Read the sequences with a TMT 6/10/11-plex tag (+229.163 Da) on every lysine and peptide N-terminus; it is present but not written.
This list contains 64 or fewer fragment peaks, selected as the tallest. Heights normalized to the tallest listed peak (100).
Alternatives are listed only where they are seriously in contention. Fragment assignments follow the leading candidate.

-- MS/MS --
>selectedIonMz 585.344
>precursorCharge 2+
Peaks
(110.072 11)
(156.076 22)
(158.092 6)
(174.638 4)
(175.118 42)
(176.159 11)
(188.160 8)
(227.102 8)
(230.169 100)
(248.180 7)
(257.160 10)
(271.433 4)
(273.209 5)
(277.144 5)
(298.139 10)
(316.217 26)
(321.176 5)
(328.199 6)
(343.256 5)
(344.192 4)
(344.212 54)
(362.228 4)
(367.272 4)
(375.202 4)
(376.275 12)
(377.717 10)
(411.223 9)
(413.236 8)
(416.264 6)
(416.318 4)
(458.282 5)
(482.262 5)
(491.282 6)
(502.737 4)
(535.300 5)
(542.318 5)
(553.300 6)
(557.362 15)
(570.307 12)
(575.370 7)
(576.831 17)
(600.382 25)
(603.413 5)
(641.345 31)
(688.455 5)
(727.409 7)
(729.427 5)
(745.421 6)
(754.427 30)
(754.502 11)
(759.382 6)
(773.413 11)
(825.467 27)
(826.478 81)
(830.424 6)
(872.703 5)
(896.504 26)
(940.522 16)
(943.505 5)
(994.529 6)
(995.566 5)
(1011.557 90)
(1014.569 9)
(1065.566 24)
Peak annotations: 158.092 = y1-17, 175.118 = y1, 227.102 = int(PE), 230.169 = tag ion, 257.160 = y2-17, 298.139 = int(PEA), 316.217 = a1, 328.199 = y3-17, 344.212 = b1, 411.223 = int(PEAL), 416.264 = y4, 482.262 = int(PEALA), 542.318 = a3, 553.300 = int(PEALAA), 570.307 = b3, 576.831 = parent-17(2+), 600.382 = y6, 641.345 = b4, 729.427 = y7, 754.427 = b5, 825.467 = b6, 826.478 = y8, 896.504 = b7, 995.566 = b8
Candidates, best first: {"NPEALAAVR": 0.99}
Mods: only the fixed ones
Theoretical neutral mass: 1168.6767 Da
Matched intensity: 59%
Backbone bonds with an ion: 8 of 8
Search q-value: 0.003
Species: Canis lupus

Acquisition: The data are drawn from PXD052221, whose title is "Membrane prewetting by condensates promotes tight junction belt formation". This sample is of Canis lupus familiaris origin. Digestion was done with trypsin. Spectra from Orbitrap Fusion Lumos.